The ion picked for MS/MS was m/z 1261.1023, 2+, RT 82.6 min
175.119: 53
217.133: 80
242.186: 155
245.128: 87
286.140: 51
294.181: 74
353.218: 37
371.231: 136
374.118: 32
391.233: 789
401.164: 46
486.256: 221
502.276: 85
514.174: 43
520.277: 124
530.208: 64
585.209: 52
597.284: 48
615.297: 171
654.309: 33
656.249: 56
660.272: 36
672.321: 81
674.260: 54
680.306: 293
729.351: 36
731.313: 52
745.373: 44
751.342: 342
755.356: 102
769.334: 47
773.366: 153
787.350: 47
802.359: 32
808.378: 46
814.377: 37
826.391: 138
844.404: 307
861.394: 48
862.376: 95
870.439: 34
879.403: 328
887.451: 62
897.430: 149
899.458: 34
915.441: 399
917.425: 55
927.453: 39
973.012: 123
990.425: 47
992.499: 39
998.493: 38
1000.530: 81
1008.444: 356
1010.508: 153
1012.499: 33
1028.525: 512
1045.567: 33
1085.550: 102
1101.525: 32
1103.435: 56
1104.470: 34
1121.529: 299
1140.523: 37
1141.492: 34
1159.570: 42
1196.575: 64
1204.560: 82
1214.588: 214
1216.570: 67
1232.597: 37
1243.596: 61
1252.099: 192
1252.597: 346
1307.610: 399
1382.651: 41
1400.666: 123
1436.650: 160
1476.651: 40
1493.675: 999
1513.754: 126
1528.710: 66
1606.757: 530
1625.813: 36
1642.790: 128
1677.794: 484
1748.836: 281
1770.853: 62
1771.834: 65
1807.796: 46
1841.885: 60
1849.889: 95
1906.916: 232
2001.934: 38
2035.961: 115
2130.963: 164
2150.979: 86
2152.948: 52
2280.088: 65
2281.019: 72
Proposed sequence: LKEDEGTAALGEWLEQAC(+57.02)EPFK
Confidence in the match: very strong
Modified residues: carbamidomethylation on C18; Explained intensity: 84%; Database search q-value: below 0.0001; Neutral mass: 2520.190 Da; Order not shown by the fragments: F21-K22
Fragment matches:
internal-PF-CO: 217.133
b_2+: 242.186
internal-PF: 245.128
y_2+: 294.181
b_3-H2O+: 353.218
b_3+: 371.231
internal-EDE: 374.118
y_3+: 391.233
b_4+: 486.256
y_4+: 520.277
b_5-H2O+: 597.284
b_5+: 615.297
b_6-H2O+: 654.309
b_6+: 672.321
y_5+: 680.306
a_7+: 745.373
y_6+: 751.342
b_7-H2O+: 755.356
b_7+: 773.366
b_8-H2O+: 826.391
b_8+: 844.404
y_7-H2O+: 861.394
y_7-NH3+: 862.376
y_7+: 879.403
a_9+: 887.451
b_9-H2O+: 897.430
b_9+: 915.441
y_8-H2O+: 990.425
a_10+: 1000.530
y_8+: 1008.444
b_10-H2O+: 1010.508
b_10+: 1028.525
b_11+: 1085.550
y_9+: 1121.529
b_12-H2O+: 1196.575
y_21++: 1204.560
b_12+: 1214.588
prec-H2O++: 1252.099
prec-NH3++: 1252.597
y_10+: 1307.610
b_13-H2O+: 1382.651
b_13+: 1400.666
y_11+: 1436.650
y_12-NH3+: 1476.651
y_12+: 1493.675
b_14+: 1513.754
y_13+: 1606.757
b_15+: 1642.790
y_14+: 1677.794
y_15+: 1748.836
b_16+: 1770.853
b_17+: 1841.885
y_16+: 1849.889
y_17+: 1906.916
b_18+: 2001.934
y_18+: 2035.961
b_19+: 2130.963
y_19+: 2150.979

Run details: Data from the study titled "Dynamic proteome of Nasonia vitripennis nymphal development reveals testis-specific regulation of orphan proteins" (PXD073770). The sample analysed here came from Nasonia vitripennis. Protease used: trypsin. Data were collected on Q Exactive HF.